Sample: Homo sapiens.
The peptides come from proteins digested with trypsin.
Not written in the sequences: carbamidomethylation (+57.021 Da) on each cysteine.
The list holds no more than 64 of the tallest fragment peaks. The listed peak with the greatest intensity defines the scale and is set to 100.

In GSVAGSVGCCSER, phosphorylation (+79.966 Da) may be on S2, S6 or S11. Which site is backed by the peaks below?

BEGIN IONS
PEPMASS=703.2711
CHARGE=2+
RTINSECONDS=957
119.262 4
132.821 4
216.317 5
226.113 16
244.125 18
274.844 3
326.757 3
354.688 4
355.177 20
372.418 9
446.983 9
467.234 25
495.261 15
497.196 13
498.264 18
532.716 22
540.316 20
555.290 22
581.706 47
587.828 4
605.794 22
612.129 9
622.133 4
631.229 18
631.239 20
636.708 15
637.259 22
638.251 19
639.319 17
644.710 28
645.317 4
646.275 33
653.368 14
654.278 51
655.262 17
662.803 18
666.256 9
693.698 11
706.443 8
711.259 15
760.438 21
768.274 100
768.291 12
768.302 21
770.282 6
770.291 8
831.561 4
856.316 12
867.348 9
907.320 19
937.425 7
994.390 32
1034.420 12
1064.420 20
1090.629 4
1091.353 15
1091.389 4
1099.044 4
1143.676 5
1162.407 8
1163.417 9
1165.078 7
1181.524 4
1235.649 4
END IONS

The residue carrying it is S6: GSVAGS(ph)VGCCSER. The ions b3 at 244.125, y10++ at 581.706 and y11++ at 631.239 fit S6 and not S2. Fits S6, not S11: b7 at 638.251, y5 at 711.259 and y6 at 768.274.

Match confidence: 99%
What each peak is:
y5: 711.259
y6: 768.274
y7: 867.348
y9: 1091.353
y10: 1162.407
y10++: 581.706
y11++: 631.239
b3: 244.125
b7: 638.251
y9-H3PO4++: 497.196
y10-H3PO4: 1064.420
y10-H3PO4++: 532.716
p-H3PO4++: 654.278
y10 iso1: 1163.417